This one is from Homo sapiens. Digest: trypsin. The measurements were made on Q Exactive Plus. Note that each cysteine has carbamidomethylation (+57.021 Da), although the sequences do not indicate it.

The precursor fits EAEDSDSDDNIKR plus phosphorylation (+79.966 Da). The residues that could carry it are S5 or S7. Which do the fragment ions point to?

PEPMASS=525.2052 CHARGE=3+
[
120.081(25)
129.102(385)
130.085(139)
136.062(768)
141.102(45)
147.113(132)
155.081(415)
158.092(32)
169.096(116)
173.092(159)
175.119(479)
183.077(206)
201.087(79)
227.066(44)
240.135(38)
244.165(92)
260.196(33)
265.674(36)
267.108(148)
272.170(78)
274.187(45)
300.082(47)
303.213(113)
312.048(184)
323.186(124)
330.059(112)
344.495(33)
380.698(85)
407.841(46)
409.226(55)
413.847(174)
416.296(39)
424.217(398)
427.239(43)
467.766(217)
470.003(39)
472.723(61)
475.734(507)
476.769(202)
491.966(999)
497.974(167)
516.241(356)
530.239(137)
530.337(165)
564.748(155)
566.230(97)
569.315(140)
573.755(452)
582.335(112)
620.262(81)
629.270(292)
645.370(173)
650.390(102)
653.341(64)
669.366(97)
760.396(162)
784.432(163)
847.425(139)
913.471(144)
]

The answer is S5, corresponding to EAEDS[Phospho]DSDDNIKR. It is S5, and not S7, that fits y7(2+) at 424.217 and y7 at 847.425.

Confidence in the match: 99%
What each peak is: 158.09 (y1-NH3), 173.09 (a2), 175.12 (y1), 183.08 (b2-H2O), 201.09 (b2), 265.67 (y4(2+)), 303.21 (y2), 323.19 (y5(2+)), 380.70 (y6(2+)), 416.30 (y3), 424.22 (y7(2+)), 472.72 (y8-H2O(2+)), 516.24 (y9-H3PO4(2+)), 530.34 (y4), 573.76 (y10-H3PO4(2+)), 645.37 (y5), 760.40 (y6), 847.43 (y7)